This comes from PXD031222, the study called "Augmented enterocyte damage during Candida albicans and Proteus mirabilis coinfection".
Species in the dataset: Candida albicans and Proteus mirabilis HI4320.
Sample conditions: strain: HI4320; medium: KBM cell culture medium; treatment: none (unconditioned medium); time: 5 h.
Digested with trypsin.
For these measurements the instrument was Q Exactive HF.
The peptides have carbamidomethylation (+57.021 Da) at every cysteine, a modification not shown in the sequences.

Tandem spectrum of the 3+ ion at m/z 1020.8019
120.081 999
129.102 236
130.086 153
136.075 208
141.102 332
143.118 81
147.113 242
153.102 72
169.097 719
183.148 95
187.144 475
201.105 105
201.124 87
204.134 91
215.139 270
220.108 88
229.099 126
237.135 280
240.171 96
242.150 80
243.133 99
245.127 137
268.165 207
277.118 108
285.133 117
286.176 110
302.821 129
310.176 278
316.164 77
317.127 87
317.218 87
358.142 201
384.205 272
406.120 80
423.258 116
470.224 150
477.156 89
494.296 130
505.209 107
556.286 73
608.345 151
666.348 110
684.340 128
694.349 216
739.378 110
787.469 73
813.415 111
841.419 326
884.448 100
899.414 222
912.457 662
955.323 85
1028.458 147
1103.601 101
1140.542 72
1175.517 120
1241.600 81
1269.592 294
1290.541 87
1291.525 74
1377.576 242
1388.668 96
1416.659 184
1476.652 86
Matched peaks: 147.113 y1, 310.176 y2, 423.258 y3, 494.296 y4, 608.345 y5, 739.378 y6, 899.414 y7, 1028.458 y8, 1175.517 y9, 1290.541 y10, 1377.576 y11, 1476.652 y12, 694.349 b7, 841.419 b8, 912.457 b9, 1140.542 b11, 1269.592 b12, 1416.659 b13, 129.102 y1-H2O, 130.086 y1-NH3, 201.124 a2, 1241.600 a12, 1388.668 a13, 141.102 int. AP-CO, 169.097 int. AP, 201.105 int. PM-CO, 229.099 int. PM, 245.127 int. FP, 268.165 int. PAV, 277.118 int. EF, 285.133 int. HF, 316.164 int. FAP, 317.127 int. MNA, 358.142 int. PME, 406.120 int. CMN, 470.224 int. PAVSD, 477.156 int. CMNA, 505.209 int. PMEF, 120.081 F immonium, 136.075 Y immonium
First choice: LDGASLHFAPMEFPAVSDFECMNALYK, probability 99%
Modified residues: only the fixed ones; Calculated mass: 3059.3867 Da; Precursor mass error: -0.9 ppm; Share of listed intensity explained: 72%; Bonds covered: 18 of 26; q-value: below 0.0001; From protein: Uridine phosphorylase (udp, B4EWC5); Observed mass: 3059.384 Da